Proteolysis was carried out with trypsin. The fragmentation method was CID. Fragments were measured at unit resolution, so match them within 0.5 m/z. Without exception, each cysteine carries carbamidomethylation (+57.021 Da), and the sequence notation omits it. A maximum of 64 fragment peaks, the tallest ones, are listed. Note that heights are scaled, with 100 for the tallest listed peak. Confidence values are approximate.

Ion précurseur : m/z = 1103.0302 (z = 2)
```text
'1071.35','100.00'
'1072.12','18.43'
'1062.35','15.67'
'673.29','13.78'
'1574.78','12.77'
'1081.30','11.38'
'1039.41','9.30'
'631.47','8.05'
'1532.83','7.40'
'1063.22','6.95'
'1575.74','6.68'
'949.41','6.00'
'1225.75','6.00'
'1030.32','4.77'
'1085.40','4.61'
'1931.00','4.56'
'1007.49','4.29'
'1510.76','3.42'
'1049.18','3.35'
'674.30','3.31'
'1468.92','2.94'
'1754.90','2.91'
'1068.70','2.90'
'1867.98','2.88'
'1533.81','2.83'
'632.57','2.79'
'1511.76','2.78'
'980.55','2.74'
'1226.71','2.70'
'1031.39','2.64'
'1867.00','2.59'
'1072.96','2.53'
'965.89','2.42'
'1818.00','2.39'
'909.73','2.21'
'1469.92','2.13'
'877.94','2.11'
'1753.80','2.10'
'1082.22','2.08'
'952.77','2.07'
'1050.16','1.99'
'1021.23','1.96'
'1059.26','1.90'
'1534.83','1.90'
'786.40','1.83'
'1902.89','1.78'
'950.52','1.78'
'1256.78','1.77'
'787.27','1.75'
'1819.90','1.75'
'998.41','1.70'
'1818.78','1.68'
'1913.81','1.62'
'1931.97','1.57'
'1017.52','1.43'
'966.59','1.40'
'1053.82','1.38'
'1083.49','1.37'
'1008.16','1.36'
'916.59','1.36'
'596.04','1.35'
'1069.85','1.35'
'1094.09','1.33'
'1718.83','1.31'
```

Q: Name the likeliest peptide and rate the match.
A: TREGNDLYFEM[+15.9949]SDSGVIKK (99%)

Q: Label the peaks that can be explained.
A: 631.47 is y6 | 632.57 is y6+i | 673.29 is b6 | 674.30 is b6+i | 949.41 is b8 | 950.52 is b8+i | 980.55 is y9 | 1068.70 is a9 | 1225.75 is b10 | 1226.71 is b10+i | 1532.83 is y13 | 1533.81 is y13+i | 1574.78 is b13 | 1575.74 is b13+i | 1818.00 is b16

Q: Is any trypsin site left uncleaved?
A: Missed after R2 and K18; count 2.